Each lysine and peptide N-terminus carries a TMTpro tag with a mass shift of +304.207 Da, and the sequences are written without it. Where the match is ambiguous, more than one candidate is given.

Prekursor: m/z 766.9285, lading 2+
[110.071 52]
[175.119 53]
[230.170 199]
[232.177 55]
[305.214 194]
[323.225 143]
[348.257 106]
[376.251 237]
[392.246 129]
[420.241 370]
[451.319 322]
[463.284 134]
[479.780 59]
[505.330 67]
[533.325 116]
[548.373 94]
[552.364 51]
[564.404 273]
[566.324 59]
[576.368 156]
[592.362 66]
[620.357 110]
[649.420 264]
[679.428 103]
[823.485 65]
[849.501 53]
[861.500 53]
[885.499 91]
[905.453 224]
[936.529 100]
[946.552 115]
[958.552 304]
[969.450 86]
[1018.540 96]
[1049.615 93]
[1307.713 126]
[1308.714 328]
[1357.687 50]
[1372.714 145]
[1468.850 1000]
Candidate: DISM(+15.99)SDLK
Confidence in the match: 99%
Elemental formula: C53[13C]14H115N11[15N]4O22S | Calculated monoisotopic mass: 1531.8413 Da | Precursor error: +0.8 ppm | Matched intensity: 38% | Backbone bonds with an ion: 6 of 7 | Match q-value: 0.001 | Taxon: Mus musculus
Assignments:
305.21: tag ion
392.25: a1
420.24: b1
451.32: y1
505.33: a2
533.33: b2
564.40: y2
592.36: a3
620.36: b3
679.43: y3
849.50: y5-CH4SO
905.45: b6-CH4SO
936.53: y6-CH4SO
969.45: b6
1018.54: b7-CH4SO
1049.62: y7-CH4SO

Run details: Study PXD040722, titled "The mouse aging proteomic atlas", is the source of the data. Species of origin: Mus musculus. The sample: strain: C57BL/6J; genotype: wild type; mixed in run: ages 6, 15, 24 and 30 months. Digestion was done with trypsin. Note that the instrument was Orbitrap Fusion Lumos.